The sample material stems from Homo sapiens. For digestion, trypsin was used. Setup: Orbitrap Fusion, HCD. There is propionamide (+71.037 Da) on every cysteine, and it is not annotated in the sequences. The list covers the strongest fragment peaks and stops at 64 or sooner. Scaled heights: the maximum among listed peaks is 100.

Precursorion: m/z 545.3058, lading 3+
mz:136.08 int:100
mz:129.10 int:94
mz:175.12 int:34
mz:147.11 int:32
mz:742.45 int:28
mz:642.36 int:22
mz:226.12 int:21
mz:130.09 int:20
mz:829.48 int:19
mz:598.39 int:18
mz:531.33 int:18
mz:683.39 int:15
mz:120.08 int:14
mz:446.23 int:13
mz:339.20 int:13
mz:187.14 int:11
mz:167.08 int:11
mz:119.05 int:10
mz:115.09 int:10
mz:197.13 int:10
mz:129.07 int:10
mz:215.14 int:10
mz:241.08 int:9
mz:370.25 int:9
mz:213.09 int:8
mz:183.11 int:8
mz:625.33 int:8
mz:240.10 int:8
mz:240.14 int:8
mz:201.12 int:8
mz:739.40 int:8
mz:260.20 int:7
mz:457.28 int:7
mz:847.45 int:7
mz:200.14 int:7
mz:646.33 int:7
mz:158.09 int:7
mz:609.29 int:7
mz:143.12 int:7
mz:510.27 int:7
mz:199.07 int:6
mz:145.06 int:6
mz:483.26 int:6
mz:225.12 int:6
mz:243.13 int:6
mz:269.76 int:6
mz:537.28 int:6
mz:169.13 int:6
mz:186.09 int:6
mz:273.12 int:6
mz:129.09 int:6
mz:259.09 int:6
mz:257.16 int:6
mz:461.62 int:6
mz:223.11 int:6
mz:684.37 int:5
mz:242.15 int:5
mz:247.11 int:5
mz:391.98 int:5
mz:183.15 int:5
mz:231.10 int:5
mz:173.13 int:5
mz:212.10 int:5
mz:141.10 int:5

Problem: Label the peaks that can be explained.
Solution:
120.08	b2-H2O++
129.10	y1-H2O
130.09	y1-NH3
136.08	immonium Y
147.11	y1
187.14	y3++
240.14	b2-NH3
257.16	b2
260.20	y2
273.12	int. SGQ
339.20	int. PQL
370.25	b3
457.28	b4
598.39	y5
625.33	b6-NH3
642.36	b6
742.45	y7
829.48	y8

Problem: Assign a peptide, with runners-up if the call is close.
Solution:
- KQISGQYSGSPQLLK, 99%

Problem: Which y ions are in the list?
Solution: y1, y2, y3, y5, y7 and y8.

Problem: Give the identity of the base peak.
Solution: m/z 136.08 is identified as immonium Y, representing the immonium ion of tyrosine.